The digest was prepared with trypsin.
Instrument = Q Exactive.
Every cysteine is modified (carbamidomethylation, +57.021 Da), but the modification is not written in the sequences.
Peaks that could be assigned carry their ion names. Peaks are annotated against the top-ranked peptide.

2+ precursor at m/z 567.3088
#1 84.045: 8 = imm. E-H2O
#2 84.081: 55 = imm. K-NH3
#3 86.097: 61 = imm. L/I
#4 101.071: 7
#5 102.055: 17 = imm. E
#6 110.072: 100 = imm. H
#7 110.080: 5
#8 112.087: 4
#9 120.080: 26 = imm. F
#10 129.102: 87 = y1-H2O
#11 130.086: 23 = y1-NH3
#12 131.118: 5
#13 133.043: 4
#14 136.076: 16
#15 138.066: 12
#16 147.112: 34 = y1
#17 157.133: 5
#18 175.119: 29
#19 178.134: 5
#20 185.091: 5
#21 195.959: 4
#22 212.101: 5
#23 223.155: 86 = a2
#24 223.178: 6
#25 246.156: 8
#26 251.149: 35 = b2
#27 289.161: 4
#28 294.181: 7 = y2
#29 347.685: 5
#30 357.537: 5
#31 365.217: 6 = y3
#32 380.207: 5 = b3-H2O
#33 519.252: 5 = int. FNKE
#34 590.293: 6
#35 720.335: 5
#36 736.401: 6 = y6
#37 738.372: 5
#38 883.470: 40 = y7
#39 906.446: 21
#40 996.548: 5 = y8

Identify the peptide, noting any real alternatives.
HIFNKEAFK
Conf.: 99%

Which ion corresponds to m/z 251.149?
At m/z 251.149: b2, corresponding to the first 2 residues (HI), charge 1+.